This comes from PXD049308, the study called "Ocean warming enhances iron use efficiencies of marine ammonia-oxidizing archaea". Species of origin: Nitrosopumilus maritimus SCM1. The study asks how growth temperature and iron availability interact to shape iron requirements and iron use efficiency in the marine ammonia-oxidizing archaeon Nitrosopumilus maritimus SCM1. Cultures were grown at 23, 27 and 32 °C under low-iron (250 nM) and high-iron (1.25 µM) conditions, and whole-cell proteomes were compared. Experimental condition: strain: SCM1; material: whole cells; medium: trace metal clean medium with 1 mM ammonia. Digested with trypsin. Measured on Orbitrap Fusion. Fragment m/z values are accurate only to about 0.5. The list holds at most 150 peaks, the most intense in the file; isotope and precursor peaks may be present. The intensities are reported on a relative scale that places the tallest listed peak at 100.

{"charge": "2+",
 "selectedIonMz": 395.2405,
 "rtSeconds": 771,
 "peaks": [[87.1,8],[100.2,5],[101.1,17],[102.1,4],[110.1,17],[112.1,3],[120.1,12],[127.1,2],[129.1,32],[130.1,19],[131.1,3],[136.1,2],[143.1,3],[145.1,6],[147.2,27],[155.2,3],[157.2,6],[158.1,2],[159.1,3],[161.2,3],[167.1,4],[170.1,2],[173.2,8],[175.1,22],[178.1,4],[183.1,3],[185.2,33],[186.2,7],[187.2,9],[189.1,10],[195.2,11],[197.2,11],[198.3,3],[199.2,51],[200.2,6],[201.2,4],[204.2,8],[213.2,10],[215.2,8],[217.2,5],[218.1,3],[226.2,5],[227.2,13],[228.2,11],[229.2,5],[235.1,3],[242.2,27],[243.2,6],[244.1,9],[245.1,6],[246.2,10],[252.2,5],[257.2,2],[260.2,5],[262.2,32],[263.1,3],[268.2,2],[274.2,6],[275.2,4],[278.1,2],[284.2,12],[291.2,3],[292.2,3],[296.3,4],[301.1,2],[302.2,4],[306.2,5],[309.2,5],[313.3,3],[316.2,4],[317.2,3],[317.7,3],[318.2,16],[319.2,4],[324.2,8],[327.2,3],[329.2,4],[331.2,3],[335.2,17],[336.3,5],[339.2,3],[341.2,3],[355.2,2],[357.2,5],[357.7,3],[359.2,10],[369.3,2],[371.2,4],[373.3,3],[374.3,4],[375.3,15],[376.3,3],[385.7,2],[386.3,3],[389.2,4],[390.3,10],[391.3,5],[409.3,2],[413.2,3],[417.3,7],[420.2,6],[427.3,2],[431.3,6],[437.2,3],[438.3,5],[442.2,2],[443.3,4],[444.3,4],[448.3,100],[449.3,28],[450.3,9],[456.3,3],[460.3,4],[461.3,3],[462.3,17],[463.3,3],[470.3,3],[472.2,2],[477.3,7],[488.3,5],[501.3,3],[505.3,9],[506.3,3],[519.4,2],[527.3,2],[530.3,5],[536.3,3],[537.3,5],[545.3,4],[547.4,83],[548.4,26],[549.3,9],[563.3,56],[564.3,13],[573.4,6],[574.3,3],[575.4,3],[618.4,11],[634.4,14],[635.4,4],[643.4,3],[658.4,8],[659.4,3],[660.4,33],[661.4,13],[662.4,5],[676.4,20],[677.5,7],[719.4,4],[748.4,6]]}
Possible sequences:
#1 LLTSLDK (possible)
#2 LLTSIDK (possible)
Leucine and isoleucine cannot be told apart here.
Observed mass: 788.466 Da
Ions assigned for the first candidate:
| m/z | ion |
|---|---|
| 147.2 | y1 |
| 262.2 | y2 |
| 375.3 | y3 |
| 462.3 | y4 |
| 563.3 | y5 |
| 676.4 | y6 |
| 227.2 | b2 |
| 643.4 | b6 |
| 129.1 | y1-H2O |
| 244.1 | y2-H2O |
| 658.4 | y6-H2O |
| 199.2 | a2 |
| 376.3 | y3+i |
| 463.3 | y4+i |
| 564.3 | y5+i |
| 677.5 | y6+i |